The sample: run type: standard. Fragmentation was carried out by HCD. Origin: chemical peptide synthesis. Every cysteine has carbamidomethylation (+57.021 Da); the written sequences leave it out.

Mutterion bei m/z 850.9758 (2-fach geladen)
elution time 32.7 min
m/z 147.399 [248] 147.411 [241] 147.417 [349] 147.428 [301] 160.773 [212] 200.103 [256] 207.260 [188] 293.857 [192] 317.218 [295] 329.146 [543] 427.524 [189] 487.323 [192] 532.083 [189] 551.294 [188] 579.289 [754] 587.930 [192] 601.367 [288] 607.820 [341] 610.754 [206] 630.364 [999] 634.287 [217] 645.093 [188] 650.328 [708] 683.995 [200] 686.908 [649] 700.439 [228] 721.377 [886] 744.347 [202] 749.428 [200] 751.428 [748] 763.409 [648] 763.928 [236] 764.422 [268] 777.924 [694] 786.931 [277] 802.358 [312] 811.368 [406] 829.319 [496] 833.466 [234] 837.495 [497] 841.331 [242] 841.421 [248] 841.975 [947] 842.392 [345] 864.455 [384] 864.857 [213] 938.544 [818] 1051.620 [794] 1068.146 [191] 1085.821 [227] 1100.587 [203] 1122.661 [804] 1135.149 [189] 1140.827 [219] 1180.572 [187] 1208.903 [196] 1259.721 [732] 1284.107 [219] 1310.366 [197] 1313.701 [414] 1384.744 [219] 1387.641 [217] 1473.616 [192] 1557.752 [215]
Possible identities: {"AQELHALTHVNVAGLK": "near certain, 99%"}
Formula: C75H125N23O22; Calculated monoisotopic mass: 1699.9370 Da; Share of listed intensity explained: 61%; Order not shown by the fragments: A1-Q2
Peak labels: 317.22 y3+; 487.32 y5+; 601.37 y6+; 700.44 y7+; 837.50 y8+; 938.54 y9+; 1051.62 y10+; 1122.66 y11+; 1259.72 y12+; 630.36 y12++; 686.91 y13++; 751.43 y14++; 200.10 b2+; 329.15 b3+; 579.29 b5+; 650.33 b6+; 763.41 b7+; 864.46 b8+; 1100.59 b10+; 607.82 b11++; 1313.70 b12+; 1384.74 b13+; 721.38 b14++; 777.92 b15++; 551.29 a5+; 841.98 precursor-H2O++